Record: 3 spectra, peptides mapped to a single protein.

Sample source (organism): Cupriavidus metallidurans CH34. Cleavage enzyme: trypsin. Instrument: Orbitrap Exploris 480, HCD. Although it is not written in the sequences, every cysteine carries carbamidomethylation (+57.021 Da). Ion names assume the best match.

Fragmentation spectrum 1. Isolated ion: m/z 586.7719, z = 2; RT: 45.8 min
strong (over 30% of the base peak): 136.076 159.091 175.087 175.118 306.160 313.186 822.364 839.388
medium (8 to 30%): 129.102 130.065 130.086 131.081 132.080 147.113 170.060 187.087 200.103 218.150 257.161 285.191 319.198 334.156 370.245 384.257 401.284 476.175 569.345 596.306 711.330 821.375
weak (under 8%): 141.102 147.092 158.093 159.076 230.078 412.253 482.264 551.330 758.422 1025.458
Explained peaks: y1 +K at 147.113 | y2 +A at 218.150 | y3 +T at 319.198 | y4 +Y at 482.264 | y5 +N at 596.306 | y6 +D at 711.330 | y7 +Q at 839.388 | y8 +W at 1025.458 | b2 +FW at 334.156 | y1-H2O at 129.102 | y1-NH3 at 130.086 | y7-H2O at 821.375 | y7-NH3 at 822.364 | a2 at 306.160 | imm Y at 136.076 | imm W at 159.091
Candidates, best first: {"FWQDNYTAK": 0.99}

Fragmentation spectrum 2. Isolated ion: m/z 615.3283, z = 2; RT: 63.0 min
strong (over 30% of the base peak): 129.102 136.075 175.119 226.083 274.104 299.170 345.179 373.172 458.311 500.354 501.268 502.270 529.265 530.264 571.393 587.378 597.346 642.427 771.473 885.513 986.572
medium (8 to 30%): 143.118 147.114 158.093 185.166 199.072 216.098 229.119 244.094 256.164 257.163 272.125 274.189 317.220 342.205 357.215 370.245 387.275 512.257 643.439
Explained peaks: y1 +R at 175.119 | y2 +V at 274.189 | y3 +L at 387.275 | y4 +A at 458.311 | y5 +L at 571.393 | y6 +A at 642.427 | y7 +E at 771.473 | y8 +N at 885.513 | y9 +T at 986.572 | b2 +EN at 244.094 | y1-NH3 at 158.093 | y2-NH3 at 257.163 | y3-NH3 at 370.245 | b2-H2O at 226.083 | a2 at 216.098 | ALA internal at 256.164
Candidates, best first: {"ENTNEALALVR": 0.99}

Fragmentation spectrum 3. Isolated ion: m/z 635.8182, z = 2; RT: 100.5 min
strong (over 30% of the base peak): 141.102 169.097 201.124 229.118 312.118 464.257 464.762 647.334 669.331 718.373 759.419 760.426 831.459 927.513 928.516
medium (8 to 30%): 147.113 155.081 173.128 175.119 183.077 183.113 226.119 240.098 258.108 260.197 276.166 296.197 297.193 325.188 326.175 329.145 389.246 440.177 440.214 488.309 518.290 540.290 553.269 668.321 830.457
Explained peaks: y1 +R at 175.119 | y2 +T at 276.166 | y3 +L at 389.246 | y4 +E at 518.290 | y5 +E at 647.334 | y6 +A at 718.373 | y7 +I at 831.459 | b2 +[-17.0265]-QA at 183.077 | b3 +E at 312.118 | b4 +Q at 440.177 | a2 at 155.081 | AEQ internal at 329.145
Candidates, best first: {"[-17.0265]-QAEQIAEELTR": 0.99}
Likely co-fragmented peptide: LDLPAGVDVEIK, charge 2, m/z 634.86; its peaks: y1 at 147.113 | b2 at 229.118 | y2 at 260.197 | y4 at 488.309 | y7 at 759.419 | y8 at 830.457 | y9 at 927.513

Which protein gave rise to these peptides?
Peptidase M16-like protein (Probable peptidase signal peptide protein) (Rmet_0283, Q1LRQ7).

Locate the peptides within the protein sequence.
FWQDNYTAK (217-225), QAEQIAEELTR (239-249), ENTNEALALVR (352-362).

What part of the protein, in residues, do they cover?
The coverage comes to 31 of 454 residues, or 7%.